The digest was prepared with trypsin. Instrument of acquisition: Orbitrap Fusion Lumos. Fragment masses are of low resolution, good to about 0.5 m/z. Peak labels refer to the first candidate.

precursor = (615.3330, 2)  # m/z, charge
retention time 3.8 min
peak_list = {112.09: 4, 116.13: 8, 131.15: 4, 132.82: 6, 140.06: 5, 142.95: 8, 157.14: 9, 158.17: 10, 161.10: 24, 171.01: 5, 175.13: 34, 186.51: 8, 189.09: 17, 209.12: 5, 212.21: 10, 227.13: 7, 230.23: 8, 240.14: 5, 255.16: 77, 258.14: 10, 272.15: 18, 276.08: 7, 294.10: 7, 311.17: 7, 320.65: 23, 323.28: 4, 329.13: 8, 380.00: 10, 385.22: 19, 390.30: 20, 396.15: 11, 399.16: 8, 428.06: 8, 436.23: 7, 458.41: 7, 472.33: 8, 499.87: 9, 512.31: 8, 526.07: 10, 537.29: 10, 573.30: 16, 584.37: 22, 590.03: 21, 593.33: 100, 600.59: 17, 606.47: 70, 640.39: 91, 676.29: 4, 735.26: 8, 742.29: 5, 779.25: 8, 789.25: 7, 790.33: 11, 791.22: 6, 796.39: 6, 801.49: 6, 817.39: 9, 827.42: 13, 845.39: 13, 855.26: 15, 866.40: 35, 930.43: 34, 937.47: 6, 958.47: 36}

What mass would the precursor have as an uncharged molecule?
The neutral mass is 1228.651 Da, from (m/z − 1.00728) × 2.

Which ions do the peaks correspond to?
- y6, 640.39
- y2-17, 255.16
- precursor-18^2+, 606.47
- b10, 958.47
- y1, 175.13
- a2, 161.10
- y6^2+, 320.65
- y3, 385.22
- y2, 272.15
- b2, 189.09
- b6-17, 573.30
- b9-18, 827.42
- b9, 845.39
- b3-18, 258.14
- y1-18, 157.14
- a9, 817.39
- b4-18, 329.13
- y4, 472.33
- y10-18^2+, 512.31
- b3, 276.08
- y9-17, 937.47
- y7, 796.39
- b2-18, 171.01

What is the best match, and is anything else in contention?
TSSASRPASLPR (0.99)

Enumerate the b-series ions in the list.
b2, b3, b9 and b10.

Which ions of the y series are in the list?
y1, y2, y3, y4, y6 and y7.

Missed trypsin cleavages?
Zero missed sites.